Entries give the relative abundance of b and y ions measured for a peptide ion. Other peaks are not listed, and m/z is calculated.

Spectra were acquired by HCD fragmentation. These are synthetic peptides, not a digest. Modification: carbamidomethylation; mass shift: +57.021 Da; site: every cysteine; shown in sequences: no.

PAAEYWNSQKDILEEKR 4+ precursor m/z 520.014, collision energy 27
169.097|0.55 b2+
175.119|0.18 y1+
216.632|0.18 y3++
240.134|0.27 b3+
303.214|0.27 y2+
337.695|0.27 y5++
369.177|0.36 b4+
394.237|0.36 y6++
415.898|0.18 y10+++
432.257|0.36 y3+
453.912|0.09 y11+++
532.240|0.73 b5+
561.299|1.00 y4+
570.293|0.36 y13+++
579.828|0.18 y9++
613.307|0.27 y14+++
623.344|0.91 y10++
636.987|0.82 y15+++
645.791|1.00 b11++
660.666|0.55 y16+++
674.383|0.36 y5+
680.365|0.91 y11++
702.333|0.18 b12++
718.320|0.18 b6+
773.405|0.36 y12++
854.936|0.45 y13++
902.494|0.09 y7+
919.458|0.18 y14++

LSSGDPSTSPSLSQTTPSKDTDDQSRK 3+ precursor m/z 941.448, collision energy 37
201.123|0.45 b2+
288.155|0.02 b3+
303.214|0.05 y2+
345.177|0.07 b4+
460.204|0.22 b5+
518.305|0.61 y4+
546.768|0.06 y9++
557.257|0.06 b6+
590.284|0.03 y10++
633.331|0.50 y5+
638.810|0.23 y11++
644.289|0.07 b7+
689.334|0.07 y12++
739.858|0.02 y13++
745.336|0.03 b8+
748.358|0.07 y6+
803.887|0.04 y14++
832.368|0.06 b9+
847.403|0.15 y15++
849.406|0.50 y7+
903.945|0.05 y16++
947.461|0.10 y17++
964.433|0.28 y8+
987.469|0.14 b20++
995.987|0.57 y18++
1039.503|0.22 y19++
1090.027|0.11 y20++
1092.528|0.09 y9+
1133.543|0.12 y21++
1179.560|0.08 y10+
1182.070|0.31 y22++
1276.613|1.00 y11+
1377.661|0.23 y12+
1478.708|0.21 y13+
1606.767|0.07 y14+
1693.799|0.14 y15+
1806.883|0.03 y16+
1893.915|0.03 y17+

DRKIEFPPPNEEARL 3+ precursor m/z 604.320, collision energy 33
132.102|0.16 y1+
257.161|0.01 b4++
272.135|0.06 b2+
288.203|0.02 y2+
321.682|0.02 b5++
359.240|0.17 y3+
366.188|0.01 y6++
395.216|0.11 b6++
400.230|0.05 b3+
414.714|0.21 y7++
443.743|0.80 b7++
463.241|0.90 y8++
488.283|0.10 y4+
492.269|0.29 b8++
511.767|0.60 y9++
513.314|0.04 b4+
540.795|0.03 b9++
617.325|0.08 y5+
642.357|0.32 b5+
731.368|0.18 y6+
789.425|0.41 b6+
828.421|1.00 y7+
886.478|0.11 b7+
925.474|0.84 y8+
1022.527|0.11 y9+

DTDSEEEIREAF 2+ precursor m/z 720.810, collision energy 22
166.086|0.40 y1+
217.082|0.33 b2+
237.123|0.19 y2+
332.109|0.24 b3+
366.166|0.09 y3+
419.141|0.22 b4+
522.267|0.84 y4+
538.231|0.17 b9++
548.183|0.20 b5+
555.259|0.02 y9++
602.752|1.00 b10++
612.773|0.06 y10++
635.351|0.39 y5+
638.270|0.65 b11++
663.296|0.03 y11++
677.226|0.17 b6+
764.394|0.38 y6+
806.269|0.26 b7+
893.436|0.57 y7+
919.353|0.21 b8+
1022.479|0.25 y8+
1075.454|0.20 b9+
1109.511|0.26 y9+
1204.496|0.24 b10+
1224.538|0.26 y10+
1275.534|0.28 b11+

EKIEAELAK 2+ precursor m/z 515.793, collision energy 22
147.113|0.12 y1+
218.150|0.07 y2+
258.145|0.11 b2+
331.234|0.10 y3+
371.229|0.20 b3+
387.224|0.01 y7++
451.271|0.30 y8++
460.277|0.05 y4+
500.271|0.04 b4+
531.314|0.23 y5+
660.356|0.52 y6+
700.351|0.03 b6+
773.440|1.00 y7+
813.435|0.03 b7+
884.472|0.06 b8+